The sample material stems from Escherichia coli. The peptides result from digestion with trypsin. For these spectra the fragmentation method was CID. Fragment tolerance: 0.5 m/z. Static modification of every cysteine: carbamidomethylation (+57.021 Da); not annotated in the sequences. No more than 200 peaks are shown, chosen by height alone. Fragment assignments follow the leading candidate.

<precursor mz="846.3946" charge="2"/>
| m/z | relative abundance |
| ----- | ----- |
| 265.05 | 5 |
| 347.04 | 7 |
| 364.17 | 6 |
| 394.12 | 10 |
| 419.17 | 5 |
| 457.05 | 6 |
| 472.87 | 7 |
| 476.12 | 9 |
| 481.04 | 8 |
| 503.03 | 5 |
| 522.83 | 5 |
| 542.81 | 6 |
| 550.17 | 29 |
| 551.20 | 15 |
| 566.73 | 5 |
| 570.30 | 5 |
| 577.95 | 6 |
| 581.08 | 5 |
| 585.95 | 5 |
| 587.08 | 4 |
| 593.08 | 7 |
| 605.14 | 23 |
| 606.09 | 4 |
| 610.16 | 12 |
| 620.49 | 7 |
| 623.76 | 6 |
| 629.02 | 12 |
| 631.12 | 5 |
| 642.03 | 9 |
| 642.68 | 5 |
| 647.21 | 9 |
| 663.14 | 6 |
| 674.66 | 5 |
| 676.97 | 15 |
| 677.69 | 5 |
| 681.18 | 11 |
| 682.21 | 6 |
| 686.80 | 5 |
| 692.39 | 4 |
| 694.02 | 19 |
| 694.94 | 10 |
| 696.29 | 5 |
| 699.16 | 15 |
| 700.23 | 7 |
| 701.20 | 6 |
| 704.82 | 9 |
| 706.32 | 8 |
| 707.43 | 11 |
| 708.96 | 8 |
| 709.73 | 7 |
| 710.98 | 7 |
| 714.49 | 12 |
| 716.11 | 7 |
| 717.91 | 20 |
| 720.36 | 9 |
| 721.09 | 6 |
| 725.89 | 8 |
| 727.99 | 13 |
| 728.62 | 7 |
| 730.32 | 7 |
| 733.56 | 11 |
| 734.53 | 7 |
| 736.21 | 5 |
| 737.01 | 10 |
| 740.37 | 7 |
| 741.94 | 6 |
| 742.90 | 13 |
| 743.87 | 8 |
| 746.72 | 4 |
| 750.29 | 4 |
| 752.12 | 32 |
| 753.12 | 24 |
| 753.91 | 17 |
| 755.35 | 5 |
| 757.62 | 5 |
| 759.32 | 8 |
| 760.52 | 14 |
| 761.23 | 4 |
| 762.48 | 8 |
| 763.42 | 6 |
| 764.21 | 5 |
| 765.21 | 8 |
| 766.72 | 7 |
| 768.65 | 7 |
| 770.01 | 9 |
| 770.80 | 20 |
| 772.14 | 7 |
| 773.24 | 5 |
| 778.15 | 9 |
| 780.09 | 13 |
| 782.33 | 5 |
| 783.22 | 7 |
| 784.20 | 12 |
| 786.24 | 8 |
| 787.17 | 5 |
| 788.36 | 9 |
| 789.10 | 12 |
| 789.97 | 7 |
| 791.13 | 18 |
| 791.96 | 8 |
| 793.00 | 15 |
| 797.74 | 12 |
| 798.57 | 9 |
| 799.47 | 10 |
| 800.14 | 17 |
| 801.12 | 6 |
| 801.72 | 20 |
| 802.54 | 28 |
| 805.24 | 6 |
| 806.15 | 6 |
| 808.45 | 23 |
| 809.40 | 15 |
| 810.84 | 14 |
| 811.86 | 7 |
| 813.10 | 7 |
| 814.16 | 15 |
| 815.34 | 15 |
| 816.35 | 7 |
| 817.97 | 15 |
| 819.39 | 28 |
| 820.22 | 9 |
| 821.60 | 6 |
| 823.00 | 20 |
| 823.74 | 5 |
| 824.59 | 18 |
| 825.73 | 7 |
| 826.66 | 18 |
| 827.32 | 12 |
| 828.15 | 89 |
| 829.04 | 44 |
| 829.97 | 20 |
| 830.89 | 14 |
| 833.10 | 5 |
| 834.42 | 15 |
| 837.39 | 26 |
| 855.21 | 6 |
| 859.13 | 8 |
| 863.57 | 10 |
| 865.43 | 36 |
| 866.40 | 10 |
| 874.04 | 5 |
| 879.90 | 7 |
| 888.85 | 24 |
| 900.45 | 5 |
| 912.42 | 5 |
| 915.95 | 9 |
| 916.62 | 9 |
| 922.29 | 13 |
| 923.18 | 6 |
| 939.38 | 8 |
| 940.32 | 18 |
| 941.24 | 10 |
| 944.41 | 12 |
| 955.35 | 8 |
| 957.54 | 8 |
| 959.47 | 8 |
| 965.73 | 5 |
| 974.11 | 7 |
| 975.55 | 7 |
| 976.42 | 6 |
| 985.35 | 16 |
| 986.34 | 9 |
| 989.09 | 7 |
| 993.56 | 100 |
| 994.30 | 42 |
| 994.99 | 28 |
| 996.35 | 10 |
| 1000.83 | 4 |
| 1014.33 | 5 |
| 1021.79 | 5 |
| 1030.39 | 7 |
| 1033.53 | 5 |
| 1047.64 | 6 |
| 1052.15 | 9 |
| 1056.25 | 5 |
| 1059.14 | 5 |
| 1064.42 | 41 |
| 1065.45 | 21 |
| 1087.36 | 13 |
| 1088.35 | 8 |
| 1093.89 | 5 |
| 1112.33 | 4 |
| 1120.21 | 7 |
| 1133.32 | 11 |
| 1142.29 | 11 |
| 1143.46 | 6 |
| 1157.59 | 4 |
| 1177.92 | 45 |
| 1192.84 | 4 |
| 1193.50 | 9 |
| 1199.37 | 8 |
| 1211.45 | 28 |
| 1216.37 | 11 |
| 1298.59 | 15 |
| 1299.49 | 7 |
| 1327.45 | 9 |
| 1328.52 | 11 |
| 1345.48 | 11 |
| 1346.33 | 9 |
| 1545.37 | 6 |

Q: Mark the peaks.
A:
y3 +SLK	347.04
y4 +E	476.12
y5 +E	605.14
y6 +F	752.12
y7 +L	865.43
y8 +Q	993.56
y9 +A	1064.42
y10 +F	1211.45
y11 +S	1298.59
b2 +M[Dioxidation]T	265.05
b3 +E	394.12
b4 +S	481.04
b6 +FA	699.16
b7 +Q	827.32
b8 +L	940.32
b9 +F	1087.36
b10 +E	1216.37
b11 +E	1345.48
y10-H2O	1193.50
b5-H2O	610.16
b6-H2O	681.18
b8-H2O	922.29
b10-NH3	1199.37
b11-H2O	1327.45
p-H2O++	837.39
y5 isotope	606.09
b6-H2O isotope	682.21
b6 isotope	700.23
y7 isotope	866.40
b8 isotope	941.24
y9 isotope	1065.45
b9 isotope	1088.35
y11 isotope	1299.49
b11 isotope	1346.33

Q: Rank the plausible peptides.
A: M[Dioxidation]TESFAQLFEESLK
Estimated probability: 90%

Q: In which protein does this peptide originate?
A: Small ribosomal subunit protein bS1 (rpsA, P0AG69), residues 1 to 14.

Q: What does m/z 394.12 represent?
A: Peak at m/z 394.12, assigned b3: the first 3 residues (MTE), charge 1+.

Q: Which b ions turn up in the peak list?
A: b2, b3, b4, b6, b7, b8, b9, b10 and b11.

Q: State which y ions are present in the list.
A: y3, y4, y5, y6, y7, y8, y9, y10 and y11.